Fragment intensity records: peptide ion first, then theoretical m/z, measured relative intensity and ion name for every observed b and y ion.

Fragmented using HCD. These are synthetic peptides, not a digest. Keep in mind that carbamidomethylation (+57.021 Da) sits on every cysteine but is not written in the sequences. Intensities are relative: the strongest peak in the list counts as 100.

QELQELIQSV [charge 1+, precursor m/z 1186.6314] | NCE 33
mz 371.1925 abund 100 <b3> / mz 258.1085 abund 70 <b2> / mz 628.2937 abund 32 <b5> / mz 741.3777 abund 21 <b6> / mz 499.2511 abund 17 <b4> / mz 854.4618 abund 5 <b7> / mz 333.1768 abund 3 <y3> / mz 118.0863 abund 2 <y1>

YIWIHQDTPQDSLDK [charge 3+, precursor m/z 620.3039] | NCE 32
mz 642.2968 abund 100 <y11++> / mz 791.8784 abund 58 <y13++> / mz 802.3941 abund 52 <y7> / mz 1018.4688 abund 23 <y9> / mz 401.7007 abund 22 <y7++> / mz 262.1397 abund 21 <y2> / mz 462.2558 abund 19 <y4> / mz 277.1547 abund 18 <b2>
mz 903.4418 abund 17 <y8> / mz 577.2828 abund 16 <y5> / mz 1146.5273 abund 16 <y10> / mz 147.1128 abund 14 <y1> / mz 698.8388 abund 13 <y12++> / mz 848.4205 abund 12 <y14++> / mz 1283.5862 abund 12 <y11> / mz 699.3279 abund 8 <b11++>
mz 705.3414 abund 7 <y6> / mz 375.2238 abund 6 <y3> / mz 956.4625 abund 2 <b7> / mz 1057.5101 abund 2 <b8>

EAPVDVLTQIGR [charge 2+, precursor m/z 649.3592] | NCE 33
mz 901.5101 abund 100 <y8> / mz 687.4148 abund 63 <y6> / mz 574.3307 abund 47 <y5> / mz 786.4832 abund 34 <y7> / mz 1000.5786 abund 28 <y9> / mz 1097.6313 abund 22 <y10> / mz 549.3193 abund 19 <y10++> / mz 232.1404 abund 10 <y2>
mz 175.1190 abund 10 <y1> / mz 473.2831 abund 10 <y4> / mz 345.2245 abund 10 <y3> / mz 201.0870 abund 7 <b2> / mz 298.1397 abund 4 <b3> / mz 611.3035 abund 2 <b6> / mz 512.2351 abund 1 <b5> / mz 397.2082 abund 1 <b4>
mz 1168.6685 abund 1 <y11> / mz 584.8379 abund 1 <y11++> / mz 953.4938 abund 1 <b9> / mz 724.3876 abund 1 <b7>

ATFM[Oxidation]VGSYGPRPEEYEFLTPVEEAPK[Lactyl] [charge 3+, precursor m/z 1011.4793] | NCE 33
mz 1234.0868 abund 100 <y21++> / mz 841.4302 abund 56 <y7> / mz 1283.6210 abund 54 <y22++> / mz 1080.5284 abund 42 <y18++> / mz 942.4778 abund 38 <y8> / mz 467.1959 abund 35 <b4> / mz 925.4407 abund 32 <y15++> / mz 320.1605 abund 30 <b3>
mz 1357.1387 abund 24 <y23++> / mz 1205.5760 abund 24 <y20++> / mz 645.3090 abund 17 <y5> / mz 1055.5619 abund 15 <y9> / mz 1162.0601 abund 13 <y19++> / mz 769.8508 abund 13 <b14++> / mz 1407.6520 abund 13 <b25++> / mz 1331.6730 abund 12 <y11>
mz 173.0921 abund 12 <b2> / mz 1623.7788 abund 11 <y13> / mz 516.2664 abund 10 <y4> / mz 1052.0177 abund 9 <y17++> / mz 566.2643 abund 7 <b5> / mz 623.2858 abund 6 <b6>